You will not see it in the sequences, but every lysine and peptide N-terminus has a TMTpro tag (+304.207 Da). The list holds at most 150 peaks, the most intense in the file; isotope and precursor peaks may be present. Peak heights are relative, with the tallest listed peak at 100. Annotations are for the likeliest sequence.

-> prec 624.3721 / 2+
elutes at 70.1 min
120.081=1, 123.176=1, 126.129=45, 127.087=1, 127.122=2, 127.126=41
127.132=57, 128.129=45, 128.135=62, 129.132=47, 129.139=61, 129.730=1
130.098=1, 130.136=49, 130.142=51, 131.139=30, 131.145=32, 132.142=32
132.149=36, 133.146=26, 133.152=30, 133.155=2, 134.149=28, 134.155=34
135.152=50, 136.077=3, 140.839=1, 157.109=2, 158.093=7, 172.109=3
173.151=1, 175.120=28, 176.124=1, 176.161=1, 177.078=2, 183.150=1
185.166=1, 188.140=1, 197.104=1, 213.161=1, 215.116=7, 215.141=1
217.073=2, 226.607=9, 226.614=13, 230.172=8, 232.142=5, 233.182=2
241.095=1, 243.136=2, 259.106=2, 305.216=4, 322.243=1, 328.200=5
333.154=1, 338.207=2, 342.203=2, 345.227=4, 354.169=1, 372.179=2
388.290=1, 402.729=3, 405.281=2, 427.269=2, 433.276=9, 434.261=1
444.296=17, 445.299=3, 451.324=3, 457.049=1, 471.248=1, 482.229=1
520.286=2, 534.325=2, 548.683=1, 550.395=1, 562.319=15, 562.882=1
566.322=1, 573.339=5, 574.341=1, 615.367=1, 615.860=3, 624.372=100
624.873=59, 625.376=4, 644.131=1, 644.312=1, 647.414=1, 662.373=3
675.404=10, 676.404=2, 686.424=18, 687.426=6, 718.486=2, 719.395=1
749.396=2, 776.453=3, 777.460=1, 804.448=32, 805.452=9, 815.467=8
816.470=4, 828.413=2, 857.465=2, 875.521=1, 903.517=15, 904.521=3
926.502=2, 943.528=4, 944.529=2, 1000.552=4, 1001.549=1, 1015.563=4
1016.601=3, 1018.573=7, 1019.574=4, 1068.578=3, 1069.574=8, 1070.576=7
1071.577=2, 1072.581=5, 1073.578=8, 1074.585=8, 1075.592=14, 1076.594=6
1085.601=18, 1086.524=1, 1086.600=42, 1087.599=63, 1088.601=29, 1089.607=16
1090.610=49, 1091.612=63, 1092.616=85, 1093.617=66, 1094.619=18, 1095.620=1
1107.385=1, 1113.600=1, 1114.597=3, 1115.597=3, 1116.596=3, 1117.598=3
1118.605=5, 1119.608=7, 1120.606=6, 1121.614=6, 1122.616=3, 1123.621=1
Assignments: 175.120 [y1]; 232.142 [y2]; 345.227 [y3]; 444.296 [y4]; 573.339 [y5]; 686.424 [y6]; 815.467 [y7]; 433.276 [b1]; 562.319 [b2]; 675.404 [b3]; 804.448 [b4]; 903.517 [b5]; 1016.601 [b6]; 157.109 [y1-H2O]; 158.093 [y1-NH3]; 215.116 [y2-NH3]; 328.200 [y3-NH3]; 427.269 [y4-NH3]; 405.281 [a1]; 534.325 [a2]; 647.414 [a3]; 776.453 [a4]; 875.521 [a5]; 615.367 [precursor-H2O++]; 615.860 [precursor-NH3++]; 624.372 [precursor++]; 342.203 [internal LEV]; 354.169 [internal ELE-H2O]; 372.179 [internal ELE]; 471.248 [internal ELEV]; 305.216 [whole tag]; 126.129 [tag reporter]; 127.122 [tag reporter]; 127.126 [tag reporter]; 127.132 [tag reporter]; 128.129 [tag reporter]; 128.135 [tag reporter]; 129.132 [tag reporter]; 129.139 [tag reporter]; 130.136 [tag reporter]; 130.142 [tag reporter]; 131.139 [tag reporter]; 131.145 [tag reporter]; 132.142 [tag reporter]; 132.149 [tag reporter]; 133.146 [tag reporter]; 133.152 [tag reporter]; 133.155 [tag reporter]; 134.149 [tag reporter]; 134.155 [tag reporter]; 135.152 [tag reporter]; 176.124 [y1 isotope]; 445.299 [y4 isotope]; 574.341 [y5 isotope]; 624.873 [precursor++ isotope]; 625.376 [precursor++ 2nd isotope]; 676.404 [b3 isotope]; 687.426 [y6 isotope]; 777.460 [a4 isotope]; 805.452 [b4 isotope]; 816.470 [y7 isotope]; 904.521 [b5 isotope]
Possible peptides: {"QELEVLGR": "near certain"}
Elemental formula: C48[13C]7H95N13[15N]2O17
Intensity explained: 63%
Protein: BH3-interacting domain death agonist (Bid, P70444)
Residues: 33-40
Organism: Mus musculus
Measured neutral mass: 1246.730 Da
Residues whose order the peaks leave open: none

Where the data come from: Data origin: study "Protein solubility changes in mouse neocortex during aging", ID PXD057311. The sample derives from Mus musculus. Sample conditions: run type: fraction series; material: neocortex; fraction: basic pH fraction 54. The peptides come from proteins digested with trypsin. Measured on Orbitrap Exploris 480 (HCD).